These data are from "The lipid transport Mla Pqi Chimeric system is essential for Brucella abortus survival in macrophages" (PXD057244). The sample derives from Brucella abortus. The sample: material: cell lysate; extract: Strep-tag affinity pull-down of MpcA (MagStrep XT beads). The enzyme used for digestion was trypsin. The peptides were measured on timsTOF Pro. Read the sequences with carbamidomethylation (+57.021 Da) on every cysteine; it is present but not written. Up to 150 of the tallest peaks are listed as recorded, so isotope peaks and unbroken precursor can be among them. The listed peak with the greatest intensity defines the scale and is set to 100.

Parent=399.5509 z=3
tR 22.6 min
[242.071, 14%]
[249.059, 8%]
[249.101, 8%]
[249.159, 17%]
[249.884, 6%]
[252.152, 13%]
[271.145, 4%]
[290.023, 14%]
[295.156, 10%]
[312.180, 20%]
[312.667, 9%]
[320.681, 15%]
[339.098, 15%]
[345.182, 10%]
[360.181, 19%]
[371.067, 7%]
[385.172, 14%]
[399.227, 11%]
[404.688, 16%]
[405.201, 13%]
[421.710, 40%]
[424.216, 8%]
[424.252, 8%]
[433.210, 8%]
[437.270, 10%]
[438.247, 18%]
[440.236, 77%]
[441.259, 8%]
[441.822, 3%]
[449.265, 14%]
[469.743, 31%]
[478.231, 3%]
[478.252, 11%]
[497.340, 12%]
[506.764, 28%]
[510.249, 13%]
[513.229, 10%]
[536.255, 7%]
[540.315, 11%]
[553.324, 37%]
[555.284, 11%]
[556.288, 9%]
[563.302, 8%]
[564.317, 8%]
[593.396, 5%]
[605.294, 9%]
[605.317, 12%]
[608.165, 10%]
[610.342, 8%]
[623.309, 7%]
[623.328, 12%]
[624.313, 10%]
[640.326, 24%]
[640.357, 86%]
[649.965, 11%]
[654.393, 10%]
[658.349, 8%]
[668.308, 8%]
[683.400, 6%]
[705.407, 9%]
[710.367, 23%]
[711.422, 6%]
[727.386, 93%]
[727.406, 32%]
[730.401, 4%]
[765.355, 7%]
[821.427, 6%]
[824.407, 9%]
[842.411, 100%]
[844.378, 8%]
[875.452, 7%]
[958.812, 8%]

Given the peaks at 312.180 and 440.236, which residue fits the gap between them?
The residue matching the gap of 128.056 is glutamine (Q), residue mass 128.059.

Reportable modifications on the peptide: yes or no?
No.

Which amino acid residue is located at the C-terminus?
Arginine (R)

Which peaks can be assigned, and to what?
312.18: y2 +HR | 440.24: y3 +Q | 553.32: y4 +L | 640.36: y5 +S | 320.68: y5 2+ | 727.39: y6 +S | 842.41: y7 +D | 421.71: y7 2+ | 478.25: y8 2+ +L | 506.76: y9 2+ +G | 563.30: y10 2+ +L | 295.16: y2-NH3 | 623.33: y5-NH3 | 710.37: y6-NH3 | 824.41: y7-H2O | 469.74: y8-NH3 2+ | 399.23: LGLD internal

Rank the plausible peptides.
* ALGLDSSLQHR, 99%

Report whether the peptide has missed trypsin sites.
Zero missed sites.

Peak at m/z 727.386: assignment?
m/z 727.386 is y6: the last 6 residues (SSLQHR), charge 1+.

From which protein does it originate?
DUF3597 domain-containing protein (BruAb2_0856, Q577D7), residues 78 to 88.

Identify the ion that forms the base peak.
The m/z 842.411 peak is y7, meaning the last 7 residues (DSSLQHR), charge 1+.